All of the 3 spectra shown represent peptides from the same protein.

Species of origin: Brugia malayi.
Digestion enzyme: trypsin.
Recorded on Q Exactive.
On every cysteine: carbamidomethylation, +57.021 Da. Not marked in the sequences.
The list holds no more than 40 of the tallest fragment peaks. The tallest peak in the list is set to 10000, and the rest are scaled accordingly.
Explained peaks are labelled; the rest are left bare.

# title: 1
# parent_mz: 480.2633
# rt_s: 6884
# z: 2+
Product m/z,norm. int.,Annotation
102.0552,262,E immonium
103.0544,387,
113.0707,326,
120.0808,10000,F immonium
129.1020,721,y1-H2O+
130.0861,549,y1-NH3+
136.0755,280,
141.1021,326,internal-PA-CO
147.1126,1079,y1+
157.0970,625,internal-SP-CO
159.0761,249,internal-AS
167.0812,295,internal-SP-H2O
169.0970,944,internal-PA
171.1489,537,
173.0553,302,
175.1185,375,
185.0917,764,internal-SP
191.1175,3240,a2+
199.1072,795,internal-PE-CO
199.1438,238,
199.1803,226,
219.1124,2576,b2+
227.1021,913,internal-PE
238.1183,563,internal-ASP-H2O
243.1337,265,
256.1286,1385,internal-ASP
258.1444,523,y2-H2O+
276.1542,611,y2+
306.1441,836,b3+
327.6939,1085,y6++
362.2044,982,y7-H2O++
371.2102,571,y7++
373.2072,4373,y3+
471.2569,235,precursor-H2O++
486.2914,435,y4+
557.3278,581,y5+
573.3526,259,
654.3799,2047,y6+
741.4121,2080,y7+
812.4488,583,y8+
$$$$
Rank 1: FASPAIPEK
Reliability: 99%

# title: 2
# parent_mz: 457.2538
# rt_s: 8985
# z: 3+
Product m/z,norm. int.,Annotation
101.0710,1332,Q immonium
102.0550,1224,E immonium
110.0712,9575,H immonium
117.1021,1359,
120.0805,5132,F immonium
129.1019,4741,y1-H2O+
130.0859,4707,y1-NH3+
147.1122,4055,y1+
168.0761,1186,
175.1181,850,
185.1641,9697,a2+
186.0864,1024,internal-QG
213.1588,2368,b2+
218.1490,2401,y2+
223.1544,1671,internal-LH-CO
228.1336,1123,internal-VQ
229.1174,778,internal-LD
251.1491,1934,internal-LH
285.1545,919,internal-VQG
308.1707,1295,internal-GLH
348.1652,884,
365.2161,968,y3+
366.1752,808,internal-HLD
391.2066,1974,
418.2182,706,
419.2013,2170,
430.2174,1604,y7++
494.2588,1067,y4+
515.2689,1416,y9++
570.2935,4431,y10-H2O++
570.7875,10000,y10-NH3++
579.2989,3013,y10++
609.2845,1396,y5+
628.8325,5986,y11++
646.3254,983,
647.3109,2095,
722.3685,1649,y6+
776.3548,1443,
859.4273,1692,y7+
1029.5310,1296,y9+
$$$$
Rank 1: IVQGLHLDEFAK
Reliability: 99%

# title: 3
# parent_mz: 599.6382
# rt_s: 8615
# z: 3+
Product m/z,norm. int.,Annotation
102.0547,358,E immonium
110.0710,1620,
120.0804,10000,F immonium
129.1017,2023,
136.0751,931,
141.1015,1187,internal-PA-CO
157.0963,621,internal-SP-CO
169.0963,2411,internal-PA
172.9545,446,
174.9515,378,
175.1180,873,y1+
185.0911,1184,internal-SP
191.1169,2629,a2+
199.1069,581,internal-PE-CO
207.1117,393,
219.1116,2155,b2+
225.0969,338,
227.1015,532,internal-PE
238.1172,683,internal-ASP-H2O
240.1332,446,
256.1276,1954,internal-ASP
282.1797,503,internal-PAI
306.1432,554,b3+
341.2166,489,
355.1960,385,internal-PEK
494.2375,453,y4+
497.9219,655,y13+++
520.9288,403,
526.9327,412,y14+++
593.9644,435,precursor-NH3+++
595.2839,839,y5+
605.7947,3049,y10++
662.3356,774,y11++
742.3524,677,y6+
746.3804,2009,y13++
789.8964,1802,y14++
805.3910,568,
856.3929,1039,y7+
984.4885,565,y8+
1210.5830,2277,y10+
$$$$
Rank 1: FASPAIPEKNFTSMTR
Reliability: 99%

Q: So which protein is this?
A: Malate dehydrogenase (bma-mdh-1, A0A0H5S0U1).

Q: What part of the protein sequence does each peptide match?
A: FASPAIPEK (147-155), FASPAIPEKNFTSMTR (147-162), IVQGLHLDEFAK (303-314).

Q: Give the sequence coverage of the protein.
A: 28 of its 336 residues (8%).